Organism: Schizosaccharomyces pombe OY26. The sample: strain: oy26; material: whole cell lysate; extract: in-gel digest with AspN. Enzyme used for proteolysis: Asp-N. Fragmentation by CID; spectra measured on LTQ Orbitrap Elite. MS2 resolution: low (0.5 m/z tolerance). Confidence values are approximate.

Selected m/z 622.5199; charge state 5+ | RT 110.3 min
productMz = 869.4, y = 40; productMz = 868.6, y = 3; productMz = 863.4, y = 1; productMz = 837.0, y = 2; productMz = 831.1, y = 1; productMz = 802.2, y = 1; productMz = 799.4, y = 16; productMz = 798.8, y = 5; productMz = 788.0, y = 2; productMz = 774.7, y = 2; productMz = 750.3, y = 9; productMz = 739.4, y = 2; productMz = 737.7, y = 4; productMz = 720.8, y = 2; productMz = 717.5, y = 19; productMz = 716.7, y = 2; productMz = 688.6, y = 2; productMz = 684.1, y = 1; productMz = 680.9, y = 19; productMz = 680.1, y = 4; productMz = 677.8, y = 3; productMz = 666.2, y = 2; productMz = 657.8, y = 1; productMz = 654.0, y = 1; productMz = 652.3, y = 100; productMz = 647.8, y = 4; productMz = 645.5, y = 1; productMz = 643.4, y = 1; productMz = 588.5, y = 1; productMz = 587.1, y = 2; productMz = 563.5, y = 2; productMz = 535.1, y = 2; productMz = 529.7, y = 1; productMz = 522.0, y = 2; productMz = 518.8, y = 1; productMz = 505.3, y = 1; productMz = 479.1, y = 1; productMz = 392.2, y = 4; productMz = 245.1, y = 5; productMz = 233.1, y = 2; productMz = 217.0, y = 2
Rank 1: DEFIPIFSEVDRIAFHKFLSENTKPE 90%
Mods: none
Elemental formula: C144H214N34O43
Monoisotopic mass: 3107.5604 Da
Share of listed intensity explained: 11%
Bonds covered: 4 of 25
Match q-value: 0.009
Measured neutral mass: 3107.563 Da
Order not fixed by the main ion series: D1-F3, I4-S8, V10-S20, E21-E26
Fragment annotation: 717.5 y(6) | 677.8 y(17)+++ | 720.8 y(18)+++ | 392.2 b(3) | 217.0 a(2)